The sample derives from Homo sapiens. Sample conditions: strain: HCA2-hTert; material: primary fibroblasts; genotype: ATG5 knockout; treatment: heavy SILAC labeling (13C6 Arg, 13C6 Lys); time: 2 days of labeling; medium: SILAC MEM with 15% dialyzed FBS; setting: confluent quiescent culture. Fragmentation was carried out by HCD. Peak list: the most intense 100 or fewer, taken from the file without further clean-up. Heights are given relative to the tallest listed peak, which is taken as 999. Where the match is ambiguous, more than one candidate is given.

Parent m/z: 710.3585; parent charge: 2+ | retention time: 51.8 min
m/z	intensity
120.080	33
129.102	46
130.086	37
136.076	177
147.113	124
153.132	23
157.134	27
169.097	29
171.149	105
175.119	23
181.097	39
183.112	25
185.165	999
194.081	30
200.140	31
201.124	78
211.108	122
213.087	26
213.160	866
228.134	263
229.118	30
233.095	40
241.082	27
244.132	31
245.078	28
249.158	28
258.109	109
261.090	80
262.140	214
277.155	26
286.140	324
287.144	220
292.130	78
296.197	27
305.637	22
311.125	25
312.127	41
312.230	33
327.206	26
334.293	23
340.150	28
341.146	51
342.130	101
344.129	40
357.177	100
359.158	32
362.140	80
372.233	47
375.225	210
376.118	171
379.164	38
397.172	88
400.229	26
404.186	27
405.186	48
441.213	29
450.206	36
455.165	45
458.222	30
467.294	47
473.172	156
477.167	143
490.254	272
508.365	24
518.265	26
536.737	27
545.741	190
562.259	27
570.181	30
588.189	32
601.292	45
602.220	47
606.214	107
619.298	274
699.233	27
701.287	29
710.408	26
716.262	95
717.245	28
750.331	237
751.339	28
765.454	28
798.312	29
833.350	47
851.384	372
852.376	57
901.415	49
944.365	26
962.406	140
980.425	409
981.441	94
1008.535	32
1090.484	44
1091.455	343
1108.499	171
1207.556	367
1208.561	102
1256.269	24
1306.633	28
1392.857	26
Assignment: IVVQETMEDIDK 99%
PTMs: none | Calculated mass: 1418.6963 Da | Backbone bonds with an ion: 11 of 11 | Protein match: Calumenin (CALU, O43852) | Order not shown by the fragments: none
Assignments:
129.10 → y_1-18
130.09 → y_1-17
147.11 → y_1
185.17 → a_2
200.14 → int VQ-28
201.12 → int DI-28
213.16 → b_2
228.13 → int VQ
229.12 → int DI
233.10 → int TM
244.13 → y_2-18
245.08 → int ED
258.11 → int QE
261.09 → int ME
262.14 → y_2
312.23 → b_3
327.21 → int VVQ
341.15 → int QET-18
344.13 → int ETM-18
357.18 → int VQE
359.16 → int QET
362.14 → int ETM
375.23 → y_3
376.12 → int MED
477.17 → int TMED
490.25 → y_4
545.74 → y_9-18(2+)
601.29 → y_5-18
619.30 → y_5
750.33 → y_6
751.34 → y_6 isotope
851.38 → y_7
962.41 → y_8-18
980.43 → y_8
1090.48 → y_9-18
1091.46 → y_9-17
1108.50 → y_9
1207.56 → y_10
1208.56 → y_10 isotope
1306.63 → y_11